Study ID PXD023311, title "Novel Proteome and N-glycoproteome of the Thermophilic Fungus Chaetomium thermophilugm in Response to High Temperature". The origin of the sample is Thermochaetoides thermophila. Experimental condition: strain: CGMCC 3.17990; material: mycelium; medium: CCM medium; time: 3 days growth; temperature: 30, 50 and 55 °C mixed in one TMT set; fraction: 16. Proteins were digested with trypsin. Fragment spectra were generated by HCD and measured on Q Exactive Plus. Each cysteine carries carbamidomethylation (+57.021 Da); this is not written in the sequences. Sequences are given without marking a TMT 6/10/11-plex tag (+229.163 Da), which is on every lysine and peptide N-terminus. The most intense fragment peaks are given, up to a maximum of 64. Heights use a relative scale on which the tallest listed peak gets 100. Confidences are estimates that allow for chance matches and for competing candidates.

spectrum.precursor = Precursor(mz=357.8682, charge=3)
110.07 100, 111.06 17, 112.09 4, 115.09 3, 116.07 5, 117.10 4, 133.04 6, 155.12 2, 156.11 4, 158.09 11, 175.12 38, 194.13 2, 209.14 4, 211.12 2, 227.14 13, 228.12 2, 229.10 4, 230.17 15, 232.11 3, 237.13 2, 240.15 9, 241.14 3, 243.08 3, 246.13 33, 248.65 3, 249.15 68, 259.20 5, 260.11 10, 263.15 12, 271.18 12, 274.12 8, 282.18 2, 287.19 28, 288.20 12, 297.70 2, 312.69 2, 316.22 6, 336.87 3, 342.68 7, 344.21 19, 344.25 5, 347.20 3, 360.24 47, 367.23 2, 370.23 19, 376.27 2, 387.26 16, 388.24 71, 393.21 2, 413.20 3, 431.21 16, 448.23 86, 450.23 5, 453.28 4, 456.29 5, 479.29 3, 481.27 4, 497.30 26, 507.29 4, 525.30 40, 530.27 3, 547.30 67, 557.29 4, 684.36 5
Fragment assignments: 175.12 (y1 +R), 288.20 (y2 +L), 448.23 (y3 +C), 547.30 (y4 +V), 684.36 (y5 +H), 342.68 (y5^2), 393.21 (y6^2 +T), 287.19 (b1 +G), 388.24 (b2 +T), 525.30 (b3 +H), 263.15 (b3^2), 312.69 (b4^2 +V), 158.09 (y1-NH3), 271.18 (y2-NH3), 431.21 (y3-NH3), 530.27 (y4-NH3), 370.23 (b2-H2O), 507.29 (b3-H2O), 259.20 (a1), 360.24 (a2), 497.30 (a3), 209.14 (internal HV-CO), 232.11 (internal VC-CO), 237.13 (internal HV), 246.13 (internal CL-CO), 260.11 (internal VC), 274.12 (internal CL), 110.07 (Imm-H), 112.09 (Imm-R-NH3), 133.04 (Imm-C(cam)), 230.17 (tag ion)
Leading candidate: GTHVCLR 0.99
Chemical formula: C42[13C]4H79N14[15N]O12S | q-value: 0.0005 | Protein: Uncharacterized protein (CTHT_0070380, G0SHK7) | Organism: Chaetomium thermophilum | Measured neutral mass: 1070.583 Da